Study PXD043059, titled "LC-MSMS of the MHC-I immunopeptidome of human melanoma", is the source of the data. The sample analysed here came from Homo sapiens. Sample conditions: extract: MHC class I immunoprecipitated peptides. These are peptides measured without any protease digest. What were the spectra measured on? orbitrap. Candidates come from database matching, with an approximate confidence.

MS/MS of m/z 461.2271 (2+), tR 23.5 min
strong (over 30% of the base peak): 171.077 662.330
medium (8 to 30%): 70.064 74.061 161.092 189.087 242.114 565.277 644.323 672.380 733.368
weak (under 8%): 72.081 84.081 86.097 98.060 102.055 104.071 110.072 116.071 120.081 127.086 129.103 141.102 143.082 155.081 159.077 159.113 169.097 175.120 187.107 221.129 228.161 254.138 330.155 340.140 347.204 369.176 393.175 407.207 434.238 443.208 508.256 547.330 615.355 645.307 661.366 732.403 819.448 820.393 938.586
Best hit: TSAPGTMTR, 99%
Chemical formula: C36H64N12O14S; Precursor error: +1.2 ppm; Backbone bonds with an ion: 7 of 8; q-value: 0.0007; Protein match: UPF0606 protein KIAA1549L (KIAA1549L, Q6ZVL6); Protein positions: 1592-1600; Neutral mass: 920.440 Da; Order not fixed by the main ion series: M7-T8
Ion assignments:
y6+	662.330
b2-H2O+	171.077
y7+	733.368
y5+	565.277
b3-H2O+	242.114
y6-H2O+	644.323
P immonium	70.064
b2+	189.087
a2+	161.092
a1+	74.061
y4+	508.256
y1+	175.120
y8+	820.393
AP internal	169.097
y6-NH3+	645.307
PG internal	155.081
AP-CO internal	141.102
y3+	407.207
PG-CO internal	127.086
SA internal	159.077